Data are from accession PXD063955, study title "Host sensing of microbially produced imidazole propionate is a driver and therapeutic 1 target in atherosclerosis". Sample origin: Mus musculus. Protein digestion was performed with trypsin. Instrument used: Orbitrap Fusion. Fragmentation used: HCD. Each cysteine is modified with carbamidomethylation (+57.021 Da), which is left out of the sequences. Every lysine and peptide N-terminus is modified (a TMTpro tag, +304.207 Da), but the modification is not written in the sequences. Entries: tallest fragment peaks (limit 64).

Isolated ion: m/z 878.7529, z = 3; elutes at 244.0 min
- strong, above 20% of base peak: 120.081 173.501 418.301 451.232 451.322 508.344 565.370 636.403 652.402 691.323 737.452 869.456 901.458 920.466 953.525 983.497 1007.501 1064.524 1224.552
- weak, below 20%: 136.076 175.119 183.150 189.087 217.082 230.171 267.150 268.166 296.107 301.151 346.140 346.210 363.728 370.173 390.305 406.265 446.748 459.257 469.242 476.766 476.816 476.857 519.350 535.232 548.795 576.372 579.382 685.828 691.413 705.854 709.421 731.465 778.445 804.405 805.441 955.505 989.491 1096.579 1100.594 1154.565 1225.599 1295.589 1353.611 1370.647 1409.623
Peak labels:
120.081,immonium F
136.076,immonium Y
175.119,y1
268.166,int(PLG)
390.305,a1
418.301,b1
451.232,y8^2
535.232,y4
565.370,b2
652.402,b3
691.323,y6
691.413,b4-H2O
709.421,b4
804.405,y7
869.456,b5
901.458,y8
955.505,a6
983.497,b6
1064.524,y9
1096.579,b7
1224.552,y10
1295.589,y11
1409.623,y12
Peptide matches:
* IFSGCNIENACYPLGVCAER, 0.99
Elemental formula: C106[13C]7H177N29[15N]2O35S3
Calculated mass: 2633.2361 Da
Bonds covered: 16 of 19
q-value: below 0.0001
From protein: Cytidine deaminase (Cda, P56389)
Protein's organism: Mus musculus
Residues the ladder does not order: G15-V16, C17-E19